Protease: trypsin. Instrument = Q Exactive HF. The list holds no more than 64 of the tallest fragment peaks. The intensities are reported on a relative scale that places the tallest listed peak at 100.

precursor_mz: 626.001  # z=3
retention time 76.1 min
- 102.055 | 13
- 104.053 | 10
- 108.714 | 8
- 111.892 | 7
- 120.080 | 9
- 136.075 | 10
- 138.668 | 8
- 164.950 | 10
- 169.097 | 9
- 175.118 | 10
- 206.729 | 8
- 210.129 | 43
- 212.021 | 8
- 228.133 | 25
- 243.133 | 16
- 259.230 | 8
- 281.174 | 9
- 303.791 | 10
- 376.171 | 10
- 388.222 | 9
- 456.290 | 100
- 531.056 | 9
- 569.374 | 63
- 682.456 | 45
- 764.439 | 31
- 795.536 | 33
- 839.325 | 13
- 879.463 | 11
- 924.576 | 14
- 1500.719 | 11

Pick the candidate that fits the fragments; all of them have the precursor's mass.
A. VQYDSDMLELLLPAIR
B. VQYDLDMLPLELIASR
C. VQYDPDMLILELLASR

A.

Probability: 99%
Fragment assignments: y1 at 175.118; y4 at 456.290; y5 at 569.374; y6 at 682.456; y7 at 795.536; y8 at 924.576; b2 at 228.133; b7 at 839.325; b13-NH3 at 1500.719; int(PA) at 169.097; int(LE) at 243.133; imm(E) at 102.055; imm(M) at 104.053; imm(Y) at 136.075